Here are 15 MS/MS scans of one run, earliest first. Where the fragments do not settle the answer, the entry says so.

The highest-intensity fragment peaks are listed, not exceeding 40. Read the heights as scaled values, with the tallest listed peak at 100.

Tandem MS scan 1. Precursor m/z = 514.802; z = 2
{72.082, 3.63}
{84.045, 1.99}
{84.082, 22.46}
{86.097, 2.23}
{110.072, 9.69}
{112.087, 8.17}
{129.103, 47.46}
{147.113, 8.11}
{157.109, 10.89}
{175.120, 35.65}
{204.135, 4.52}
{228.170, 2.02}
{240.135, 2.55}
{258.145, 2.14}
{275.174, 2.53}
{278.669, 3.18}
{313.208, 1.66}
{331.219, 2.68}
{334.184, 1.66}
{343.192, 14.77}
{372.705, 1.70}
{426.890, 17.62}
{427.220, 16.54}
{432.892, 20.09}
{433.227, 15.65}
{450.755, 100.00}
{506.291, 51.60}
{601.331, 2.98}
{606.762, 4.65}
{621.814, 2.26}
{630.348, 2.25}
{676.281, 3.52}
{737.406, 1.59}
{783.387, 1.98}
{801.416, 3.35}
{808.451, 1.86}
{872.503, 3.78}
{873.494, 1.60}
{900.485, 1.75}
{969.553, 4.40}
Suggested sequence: none found
Measured neutral mass: 1027.589 Da

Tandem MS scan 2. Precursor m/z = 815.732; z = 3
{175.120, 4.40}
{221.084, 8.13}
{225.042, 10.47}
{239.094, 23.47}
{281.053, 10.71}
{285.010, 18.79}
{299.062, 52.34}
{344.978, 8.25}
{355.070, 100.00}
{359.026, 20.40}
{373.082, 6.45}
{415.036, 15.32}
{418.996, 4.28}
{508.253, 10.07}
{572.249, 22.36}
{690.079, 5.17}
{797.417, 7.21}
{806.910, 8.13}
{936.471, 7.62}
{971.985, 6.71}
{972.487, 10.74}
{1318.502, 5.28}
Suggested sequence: no confident match
Measured neutral mass: 2444.174 Da

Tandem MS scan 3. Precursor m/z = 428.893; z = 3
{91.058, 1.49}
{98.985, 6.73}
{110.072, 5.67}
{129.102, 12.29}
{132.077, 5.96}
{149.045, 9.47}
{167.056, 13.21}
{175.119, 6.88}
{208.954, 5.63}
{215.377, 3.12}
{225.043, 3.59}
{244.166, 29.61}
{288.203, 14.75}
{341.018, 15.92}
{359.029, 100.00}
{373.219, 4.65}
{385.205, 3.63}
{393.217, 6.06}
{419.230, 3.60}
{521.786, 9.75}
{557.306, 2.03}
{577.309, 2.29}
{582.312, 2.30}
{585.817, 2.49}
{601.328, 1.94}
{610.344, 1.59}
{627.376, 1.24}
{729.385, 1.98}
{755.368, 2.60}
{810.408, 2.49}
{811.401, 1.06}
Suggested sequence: NQKEPERDLR, 90%
PTMs: none
Share of listed intensity explained: 14%
From protein: G patch domain-containing protein 1 (Gpatch1, Q9DBM1)
Location: 332-341
Measured neutral mass: 1283.657 Da
Fragment assignments:
175.119	y1
288.203	y2
393.217	y6^2
521.786	y8^2
585.817	y9^2

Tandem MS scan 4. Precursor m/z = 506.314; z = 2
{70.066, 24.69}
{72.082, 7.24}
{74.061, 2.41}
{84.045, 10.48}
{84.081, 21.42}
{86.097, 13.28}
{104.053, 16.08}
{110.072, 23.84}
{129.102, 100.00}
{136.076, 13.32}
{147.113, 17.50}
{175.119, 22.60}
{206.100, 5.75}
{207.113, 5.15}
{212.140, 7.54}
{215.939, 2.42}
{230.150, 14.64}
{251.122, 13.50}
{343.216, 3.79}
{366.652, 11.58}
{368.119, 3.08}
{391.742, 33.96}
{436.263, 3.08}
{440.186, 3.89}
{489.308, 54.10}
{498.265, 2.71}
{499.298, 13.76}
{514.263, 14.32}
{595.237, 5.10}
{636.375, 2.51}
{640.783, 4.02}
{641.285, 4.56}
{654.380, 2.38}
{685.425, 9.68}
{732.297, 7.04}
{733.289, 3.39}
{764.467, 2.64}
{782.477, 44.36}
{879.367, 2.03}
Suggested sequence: TKPPLQVTK, 75% / another sequence or form, 25%
Measured neutral mass: 1010.613 Da
Fragment assignments:
70.066	P immonium
72.082	V immonium
74.061	a1
84.045	Q-NH3 immonium
84.081	K-NH3 immonium
86.097	L/I immonium
129.102	y1-H2O
147.113	y1
212.140	b2-H2O
230.150	b2
343.216	y6^2
391.742	y7^2
636.375	internal PPLQVT
685.425	y6
764.467	b7
782.477	y7

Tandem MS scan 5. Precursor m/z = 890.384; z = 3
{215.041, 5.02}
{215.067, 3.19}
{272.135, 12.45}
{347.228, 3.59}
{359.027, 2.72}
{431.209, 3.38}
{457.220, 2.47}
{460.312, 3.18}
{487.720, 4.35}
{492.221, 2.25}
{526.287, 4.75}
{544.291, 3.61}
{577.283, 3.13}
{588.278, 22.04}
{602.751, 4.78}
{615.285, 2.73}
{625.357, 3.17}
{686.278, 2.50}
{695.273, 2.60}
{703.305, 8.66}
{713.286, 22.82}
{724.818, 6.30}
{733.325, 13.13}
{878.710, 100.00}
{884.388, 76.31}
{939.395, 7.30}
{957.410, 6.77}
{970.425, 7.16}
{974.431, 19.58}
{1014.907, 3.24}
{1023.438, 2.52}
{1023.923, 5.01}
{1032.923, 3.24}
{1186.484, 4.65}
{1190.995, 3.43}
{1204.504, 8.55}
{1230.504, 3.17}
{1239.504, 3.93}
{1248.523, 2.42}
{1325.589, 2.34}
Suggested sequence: unknown
Measured neutral mass: 2668.130 Da

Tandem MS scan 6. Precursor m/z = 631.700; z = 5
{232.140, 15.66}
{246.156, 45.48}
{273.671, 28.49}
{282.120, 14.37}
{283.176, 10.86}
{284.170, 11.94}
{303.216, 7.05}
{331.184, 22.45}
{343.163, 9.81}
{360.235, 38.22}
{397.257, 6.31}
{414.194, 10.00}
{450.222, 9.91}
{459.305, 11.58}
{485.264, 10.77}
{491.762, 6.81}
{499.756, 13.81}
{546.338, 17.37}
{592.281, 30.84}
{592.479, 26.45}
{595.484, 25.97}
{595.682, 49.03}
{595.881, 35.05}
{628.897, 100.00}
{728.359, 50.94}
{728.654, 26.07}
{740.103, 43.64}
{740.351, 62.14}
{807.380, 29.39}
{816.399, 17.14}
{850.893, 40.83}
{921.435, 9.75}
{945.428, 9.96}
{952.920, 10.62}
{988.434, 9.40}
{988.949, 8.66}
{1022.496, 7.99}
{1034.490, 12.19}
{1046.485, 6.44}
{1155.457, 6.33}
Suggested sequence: not identified
Measured neutral mass: 3153.464 Da

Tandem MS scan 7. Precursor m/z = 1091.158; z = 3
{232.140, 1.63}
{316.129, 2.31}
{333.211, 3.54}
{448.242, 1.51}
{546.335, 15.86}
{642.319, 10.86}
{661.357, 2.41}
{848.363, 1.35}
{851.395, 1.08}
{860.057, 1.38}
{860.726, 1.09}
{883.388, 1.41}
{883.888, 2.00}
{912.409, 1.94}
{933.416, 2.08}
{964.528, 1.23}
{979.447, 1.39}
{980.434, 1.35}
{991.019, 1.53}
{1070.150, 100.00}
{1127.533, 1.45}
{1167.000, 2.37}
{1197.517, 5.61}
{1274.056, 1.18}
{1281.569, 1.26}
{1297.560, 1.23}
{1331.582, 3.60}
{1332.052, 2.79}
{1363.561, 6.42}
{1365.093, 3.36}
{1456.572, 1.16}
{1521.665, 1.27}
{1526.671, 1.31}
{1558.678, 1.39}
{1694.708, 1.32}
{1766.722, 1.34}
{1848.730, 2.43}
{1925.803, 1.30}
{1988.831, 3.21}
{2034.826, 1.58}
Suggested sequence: no peptide assigned
Measured neutral mass: 3270.452 Da

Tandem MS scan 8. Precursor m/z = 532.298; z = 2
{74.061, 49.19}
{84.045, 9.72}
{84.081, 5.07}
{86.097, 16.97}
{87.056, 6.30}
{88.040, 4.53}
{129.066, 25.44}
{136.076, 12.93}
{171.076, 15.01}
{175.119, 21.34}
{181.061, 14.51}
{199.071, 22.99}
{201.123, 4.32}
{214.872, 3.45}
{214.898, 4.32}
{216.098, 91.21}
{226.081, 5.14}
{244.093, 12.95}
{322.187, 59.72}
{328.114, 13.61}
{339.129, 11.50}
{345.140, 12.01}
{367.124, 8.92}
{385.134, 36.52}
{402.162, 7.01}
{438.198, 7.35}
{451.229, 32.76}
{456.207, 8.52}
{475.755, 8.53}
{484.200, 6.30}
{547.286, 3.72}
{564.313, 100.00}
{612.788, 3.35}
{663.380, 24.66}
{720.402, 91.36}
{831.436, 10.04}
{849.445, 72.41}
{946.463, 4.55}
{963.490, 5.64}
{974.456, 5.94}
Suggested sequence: unidentified
Measured neutral mass: 1062.581 Da
Some peaks fit a peptide that may have been co-isolated: TNEGVIEFR (2+), giving y1 175.119, b2 216.098, y2 322.187, b3 345.140, b4 402.162, y3 451.229, y4 564.313, y5 663.380, y6 720.402, y7 849.445, y8 963.490

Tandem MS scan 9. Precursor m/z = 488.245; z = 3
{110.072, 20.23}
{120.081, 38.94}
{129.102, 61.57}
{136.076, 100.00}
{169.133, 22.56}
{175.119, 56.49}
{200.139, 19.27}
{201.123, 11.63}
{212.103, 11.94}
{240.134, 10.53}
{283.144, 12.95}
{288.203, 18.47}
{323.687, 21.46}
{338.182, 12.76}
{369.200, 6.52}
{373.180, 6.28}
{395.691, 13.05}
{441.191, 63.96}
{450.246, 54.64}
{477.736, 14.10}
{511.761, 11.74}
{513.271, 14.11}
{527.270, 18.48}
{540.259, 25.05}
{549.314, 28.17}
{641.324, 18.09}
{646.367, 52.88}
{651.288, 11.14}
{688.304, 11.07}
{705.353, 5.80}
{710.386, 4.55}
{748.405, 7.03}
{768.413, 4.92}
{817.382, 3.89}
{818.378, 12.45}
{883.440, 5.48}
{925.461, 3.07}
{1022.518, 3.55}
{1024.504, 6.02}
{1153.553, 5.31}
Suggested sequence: unassigned
Measured neutral mass: 1461.713 Da

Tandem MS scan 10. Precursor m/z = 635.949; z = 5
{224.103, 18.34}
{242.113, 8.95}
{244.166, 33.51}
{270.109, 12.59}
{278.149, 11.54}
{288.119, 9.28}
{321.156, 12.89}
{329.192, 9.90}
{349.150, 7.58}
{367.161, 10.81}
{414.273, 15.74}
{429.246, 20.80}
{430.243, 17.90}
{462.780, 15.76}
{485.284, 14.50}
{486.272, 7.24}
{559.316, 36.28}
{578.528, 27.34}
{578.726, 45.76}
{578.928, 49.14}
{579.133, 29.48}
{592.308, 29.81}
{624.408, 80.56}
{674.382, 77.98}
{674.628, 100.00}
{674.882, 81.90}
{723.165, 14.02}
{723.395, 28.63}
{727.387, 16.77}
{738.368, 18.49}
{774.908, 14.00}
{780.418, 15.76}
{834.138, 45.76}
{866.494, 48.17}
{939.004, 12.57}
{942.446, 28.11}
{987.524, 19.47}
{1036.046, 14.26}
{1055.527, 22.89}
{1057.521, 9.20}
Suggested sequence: EGTPPPPPPPRDLTETYKPRPLDPLGPLK, 60% / another sequence or form, 40%
Measured neutral mass: 3174.709 Da
Fragment assignments:
270.109	b3-H2O
288.119	b3
367.161	b4-H2O
414.273	y4
486.272	internal RDLT
578.528	y26^5
578.726	y26^5 M+1
578.928	y26^5 M+2
579.133	y26^5 M+3
624.408	y6
834.138	y22^3
866.494	y23^3
1036.046	b19^2

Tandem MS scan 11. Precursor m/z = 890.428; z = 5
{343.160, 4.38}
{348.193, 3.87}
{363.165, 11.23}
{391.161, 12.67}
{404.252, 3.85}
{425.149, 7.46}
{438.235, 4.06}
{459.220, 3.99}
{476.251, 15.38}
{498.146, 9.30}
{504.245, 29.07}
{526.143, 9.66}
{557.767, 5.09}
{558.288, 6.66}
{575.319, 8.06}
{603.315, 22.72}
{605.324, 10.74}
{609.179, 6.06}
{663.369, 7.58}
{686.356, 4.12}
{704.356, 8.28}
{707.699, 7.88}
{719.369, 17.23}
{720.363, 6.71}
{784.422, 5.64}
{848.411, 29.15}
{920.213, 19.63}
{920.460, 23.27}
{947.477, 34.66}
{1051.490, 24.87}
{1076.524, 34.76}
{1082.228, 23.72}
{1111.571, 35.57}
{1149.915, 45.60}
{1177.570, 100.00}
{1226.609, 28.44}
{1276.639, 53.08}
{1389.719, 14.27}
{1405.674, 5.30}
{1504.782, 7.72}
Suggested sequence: no confident match
Measured neutral mass: 4447.104 Da
Some peaks fit a peptide that may have been co-isolated: GADFLVTEVENGGSLGSK (2+), giving b4 391.161, y4 404.252, b5 504.245, b6 603.315, y7 605.324, b7 704.356, y8 719.369, y9 848.411, y10 947.477, y11 1076.524, y12 1177.570, y13 1276.639, y14 1389.719

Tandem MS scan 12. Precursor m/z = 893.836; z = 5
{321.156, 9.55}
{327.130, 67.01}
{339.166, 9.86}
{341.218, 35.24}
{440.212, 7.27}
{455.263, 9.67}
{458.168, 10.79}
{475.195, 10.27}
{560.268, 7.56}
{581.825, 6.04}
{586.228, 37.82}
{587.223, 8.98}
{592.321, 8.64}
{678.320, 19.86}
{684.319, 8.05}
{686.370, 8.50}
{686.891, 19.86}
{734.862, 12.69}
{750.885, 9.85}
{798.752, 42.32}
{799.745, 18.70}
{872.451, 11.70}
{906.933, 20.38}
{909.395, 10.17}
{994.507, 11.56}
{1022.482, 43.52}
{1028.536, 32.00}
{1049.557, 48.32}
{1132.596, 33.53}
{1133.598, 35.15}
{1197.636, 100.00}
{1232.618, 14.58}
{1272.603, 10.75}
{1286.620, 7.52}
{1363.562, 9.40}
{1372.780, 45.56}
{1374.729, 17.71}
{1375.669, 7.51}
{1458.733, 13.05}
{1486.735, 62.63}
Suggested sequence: unknown
Measured neutral mass: 4464.144 Da

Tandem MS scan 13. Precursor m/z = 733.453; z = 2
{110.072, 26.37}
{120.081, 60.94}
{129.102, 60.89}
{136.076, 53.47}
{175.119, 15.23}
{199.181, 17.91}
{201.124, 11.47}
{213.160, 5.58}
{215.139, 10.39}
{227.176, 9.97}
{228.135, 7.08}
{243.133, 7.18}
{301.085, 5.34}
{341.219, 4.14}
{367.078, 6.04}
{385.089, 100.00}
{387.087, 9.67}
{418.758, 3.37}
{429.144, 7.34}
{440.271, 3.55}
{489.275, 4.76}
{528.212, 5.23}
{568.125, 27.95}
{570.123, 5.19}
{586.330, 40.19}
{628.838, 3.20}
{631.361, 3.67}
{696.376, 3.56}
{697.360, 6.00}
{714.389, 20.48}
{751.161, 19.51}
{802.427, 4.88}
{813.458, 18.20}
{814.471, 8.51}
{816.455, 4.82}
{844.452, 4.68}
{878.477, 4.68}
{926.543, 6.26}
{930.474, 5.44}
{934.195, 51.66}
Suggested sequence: unidentified
Measured neutral mass: 1464.891 Da

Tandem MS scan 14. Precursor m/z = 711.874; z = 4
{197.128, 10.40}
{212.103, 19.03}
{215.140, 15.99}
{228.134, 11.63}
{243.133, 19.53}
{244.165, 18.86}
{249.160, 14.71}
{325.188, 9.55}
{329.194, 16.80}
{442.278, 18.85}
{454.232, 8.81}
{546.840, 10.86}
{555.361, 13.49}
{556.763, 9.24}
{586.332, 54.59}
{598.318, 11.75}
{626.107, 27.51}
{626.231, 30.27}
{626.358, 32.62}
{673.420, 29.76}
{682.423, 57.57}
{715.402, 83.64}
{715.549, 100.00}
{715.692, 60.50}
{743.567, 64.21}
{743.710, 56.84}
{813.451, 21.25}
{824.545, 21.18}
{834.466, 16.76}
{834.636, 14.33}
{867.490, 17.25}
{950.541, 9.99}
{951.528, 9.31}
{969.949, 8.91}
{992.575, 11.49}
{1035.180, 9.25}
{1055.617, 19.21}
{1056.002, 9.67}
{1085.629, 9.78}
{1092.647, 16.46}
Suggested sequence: unknown
Measured neutral mass: 2843.467 Da

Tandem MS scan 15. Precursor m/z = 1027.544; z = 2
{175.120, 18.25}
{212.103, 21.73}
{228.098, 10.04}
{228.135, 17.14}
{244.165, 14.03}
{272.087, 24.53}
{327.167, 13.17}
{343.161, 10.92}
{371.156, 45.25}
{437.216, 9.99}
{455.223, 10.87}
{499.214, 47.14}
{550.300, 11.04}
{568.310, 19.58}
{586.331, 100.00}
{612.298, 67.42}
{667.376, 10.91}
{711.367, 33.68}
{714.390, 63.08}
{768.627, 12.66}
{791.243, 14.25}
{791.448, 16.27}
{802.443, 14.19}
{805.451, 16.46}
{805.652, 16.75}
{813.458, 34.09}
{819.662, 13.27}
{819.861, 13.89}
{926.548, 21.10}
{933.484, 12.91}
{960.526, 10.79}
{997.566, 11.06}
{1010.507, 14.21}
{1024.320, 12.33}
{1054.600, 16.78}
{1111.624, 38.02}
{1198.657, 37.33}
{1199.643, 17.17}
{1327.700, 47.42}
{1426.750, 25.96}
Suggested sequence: unassigned
Measured neutral mass: 2053.073 Da

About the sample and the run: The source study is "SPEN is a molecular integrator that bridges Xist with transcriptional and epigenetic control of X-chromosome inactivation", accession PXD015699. The sample was sourced from Mus musculus. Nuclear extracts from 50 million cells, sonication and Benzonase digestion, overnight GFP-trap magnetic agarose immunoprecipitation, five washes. The sample: material: nuclear extract; extract: GFP-trap immunoprecipitate. The protease used was trypsin. The mass spectrometer used was Q Exactive HF-X, with HCD as the fragmentation method.